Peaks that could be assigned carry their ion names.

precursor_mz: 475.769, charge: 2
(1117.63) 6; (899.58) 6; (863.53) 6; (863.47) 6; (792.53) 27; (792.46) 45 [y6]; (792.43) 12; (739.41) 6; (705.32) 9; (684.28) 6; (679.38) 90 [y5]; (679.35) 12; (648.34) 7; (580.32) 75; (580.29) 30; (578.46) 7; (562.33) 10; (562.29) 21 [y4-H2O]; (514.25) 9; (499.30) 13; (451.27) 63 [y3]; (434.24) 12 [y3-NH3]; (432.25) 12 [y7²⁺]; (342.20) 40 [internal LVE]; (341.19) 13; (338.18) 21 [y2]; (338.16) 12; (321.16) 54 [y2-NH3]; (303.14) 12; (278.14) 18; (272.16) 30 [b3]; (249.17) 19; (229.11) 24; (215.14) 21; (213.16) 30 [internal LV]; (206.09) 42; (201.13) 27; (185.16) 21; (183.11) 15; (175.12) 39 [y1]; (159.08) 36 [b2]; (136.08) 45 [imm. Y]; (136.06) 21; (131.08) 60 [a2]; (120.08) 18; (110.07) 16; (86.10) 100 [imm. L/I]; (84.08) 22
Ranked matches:
  SALVEIYR	secure, 99%
Formula: C43H71N11O13
Monoisotopic mass: 949.5233 Da
Intensity explained: 56%
Bond coverage: 6 of 7
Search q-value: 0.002
Protein match: DNA-directed RNA polymerase subunit beta (rpoB, A6TGP0)
Residues: 361-368
Species: Klebsiella pneumoniae
Measured neutral mass: 949.523 Da
Cleavage: one end was not made by the enzyme

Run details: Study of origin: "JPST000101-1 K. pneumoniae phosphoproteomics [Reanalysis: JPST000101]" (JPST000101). This one is from Klebsiella pneumoniae. Phosphoproteomics of bacteria using a phosphopeptide enrichment protocol designed to identify over 1000 phosphopeptides from a single bacterial sample, used to define serine/threonine phosphorylation motifs. Experimental condition: extract: phosphopeptide enrichment. The enzyme used for digestion was trypsin. Instrument of acquisition: TripleTOF 5600.